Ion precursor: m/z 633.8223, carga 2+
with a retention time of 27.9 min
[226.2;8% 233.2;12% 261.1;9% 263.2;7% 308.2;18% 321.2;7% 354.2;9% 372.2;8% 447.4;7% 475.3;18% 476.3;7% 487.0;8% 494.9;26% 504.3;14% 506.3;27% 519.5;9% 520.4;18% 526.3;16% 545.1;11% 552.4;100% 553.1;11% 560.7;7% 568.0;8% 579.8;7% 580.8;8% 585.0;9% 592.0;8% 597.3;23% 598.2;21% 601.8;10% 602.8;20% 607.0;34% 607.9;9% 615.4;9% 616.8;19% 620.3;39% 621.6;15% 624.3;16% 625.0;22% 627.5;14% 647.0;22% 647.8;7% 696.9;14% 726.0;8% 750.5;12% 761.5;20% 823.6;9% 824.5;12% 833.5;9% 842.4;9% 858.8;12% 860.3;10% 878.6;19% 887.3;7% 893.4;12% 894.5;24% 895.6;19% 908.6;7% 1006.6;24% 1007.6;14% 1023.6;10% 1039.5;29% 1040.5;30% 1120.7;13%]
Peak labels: 552.4 y9++, 506.3 y4, 1006.6 y8, 625.0 precursor-H2O++, 761.5 b6, 878.6 y7, 621.6 y5, 1120.7 b9, 233.2 a2, 750.5 y6, 261.1 b2, 372.2 b3-NH3, 908.6 b7
Best match: YPQQEDFVLK (high, 99%)
Chemical formula: C59H87N13O18; Theoretical neutral mass: 1265.6292 Da; Precursor mass error: +0.7 ppm; Matched intensity: 29%; Order not fixed by the main ion series: V8-L9

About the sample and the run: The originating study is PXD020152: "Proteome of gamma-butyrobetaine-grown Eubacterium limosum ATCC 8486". Species sampled: Eubacterium limosum. The sample: strain: ATCC 8486; genome: CP019962.1; material: cells; treatment: gamma-butyrobetaine as growth substrate; dose: 50 mM; medium: defined anaerobic low salt medium. Proteins were cut into peptides with trypsin. Acquisition was done on Orbitrap Fusion. Fragments were measured at unit resolution, so match them within 0.5 m/z.